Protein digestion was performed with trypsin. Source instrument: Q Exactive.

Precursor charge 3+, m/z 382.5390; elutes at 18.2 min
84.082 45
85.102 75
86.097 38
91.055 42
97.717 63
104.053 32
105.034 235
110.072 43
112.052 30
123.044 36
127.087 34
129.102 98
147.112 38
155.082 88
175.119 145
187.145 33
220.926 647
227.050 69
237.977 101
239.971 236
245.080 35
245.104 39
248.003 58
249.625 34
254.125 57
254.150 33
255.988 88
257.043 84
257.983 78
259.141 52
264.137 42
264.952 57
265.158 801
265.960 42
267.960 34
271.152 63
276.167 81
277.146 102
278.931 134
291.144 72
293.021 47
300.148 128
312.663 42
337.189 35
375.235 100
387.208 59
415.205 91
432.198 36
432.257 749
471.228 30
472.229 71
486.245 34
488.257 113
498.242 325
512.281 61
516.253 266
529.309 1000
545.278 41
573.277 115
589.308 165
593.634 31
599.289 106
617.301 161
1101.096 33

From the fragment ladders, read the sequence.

Taking the precursor at m/z 382.5390 with its charge of 3+, we get a neutral mass of 1144.595 Da.

Reading the y ions from the C-terminus, with water plus a proton (19.018) as the start:
y1 175.119: +156.101 = R
y2 276.167: +101.048 = T
y3 375.235: +99.068 = V
y4 432.257: +57.022 = G
y5 529.309: +97.052 = P
Intact peptide (MH+) less the final y ion: 616.29 = an unassigned stretch

Series: b; read from: N-terminus; start: a proton (1.007):
b2 271.152: +270.145 = a gap that fits N + R (order open)
b4 415.205: +144.053 = a gap that fits G + S (order open)
b5 516.253: +101.048 = T
b6 617.301: +101.048 = T

Partial sequence: (270.145 Da)(144.053 Da)TTPGVTR.

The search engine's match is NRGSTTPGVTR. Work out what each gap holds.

Gap 270.145 -> NR (270.144)
Gap 144.053 -> GS (144.053)
Whole peptide: calculated 1144.595 Da, measured 1144.595.

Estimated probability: 0.99
Assignments: y1+ at 175.119; y2+ at 276.167; y3+ at 375.235; y4+ at 432.257; y5+ at 529.309; y5++ at 265.158; b2+ at 271.152; b4+ at 415.205; b5+ at 516.253; b6+ at 617.301; b10++ at 486.245; y2-NH3+ at 259.141; y5-NH3+ at 512.281; b2-NH3+ at 254.125; b5-H2O+ at 498.242; b5-H2O++ at 249.625; b6-H2O+ at 599.289; b6-H2O++ at 300.148; a4+ at 387.208; a5+ at 488.257; a6+ at 589.308; int. PG-CO at 127.087; int. PG at 155.082; int. PGV at 254.150